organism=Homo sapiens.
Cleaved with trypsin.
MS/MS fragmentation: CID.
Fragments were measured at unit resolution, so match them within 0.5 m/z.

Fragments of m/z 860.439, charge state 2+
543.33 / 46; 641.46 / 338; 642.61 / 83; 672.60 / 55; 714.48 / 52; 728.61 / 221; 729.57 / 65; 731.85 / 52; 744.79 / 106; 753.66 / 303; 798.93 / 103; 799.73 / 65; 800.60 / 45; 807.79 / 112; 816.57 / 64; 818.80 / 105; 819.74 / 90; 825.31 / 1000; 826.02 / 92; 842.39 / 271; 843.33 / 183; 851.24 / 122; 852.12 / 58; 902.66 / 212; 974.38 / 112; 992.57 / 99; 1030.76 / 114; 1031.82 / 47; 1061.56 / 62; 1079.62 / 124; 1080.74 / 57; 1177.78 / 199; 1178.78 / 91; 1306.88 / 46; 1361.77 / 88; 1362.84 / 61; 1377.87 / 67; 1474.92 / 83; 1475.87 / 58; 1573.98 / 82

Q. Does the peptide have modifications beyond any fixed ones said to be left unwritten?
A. Yes, it bears propionamide on C8.

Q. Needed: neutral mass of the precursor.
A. It is 1718.863 Da, since (m/z − 1.00728) × 2 gives that value.

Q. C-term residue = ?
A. It is lysine (K).

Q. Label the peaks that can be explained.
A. 543.33 = b5 | 641.46 = y6 | 642.61 = y6 isotope | 672.60 = b6-18 | 728.61 = y7 | 729.57 = y7 isotope | 753.66 = y13(2+) | 902.66 = y8 | 992.57 = b8 | 1030.76 = y9 | 1031.82 = y9 isotope | 1061.56 = b9-18 | 1079.62 = b9 | 1080.74 = b9 isotope | 1177.78 = y10 | 1178.78 = y10 isotope | 1306.88 = y11 | 1361.77 = b12 | 1362.84 = b12 isotope | 1377.87 = y12 | 1474.92 = b13 | 1475.87 = b13 isotope | 1573.98 = b14

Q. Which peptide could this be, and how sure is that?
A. TIQAEFQC[+71.0371]SPGQIVK 90%

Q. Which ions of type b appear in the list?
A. b5, b8, b9, b12, b13 and b14.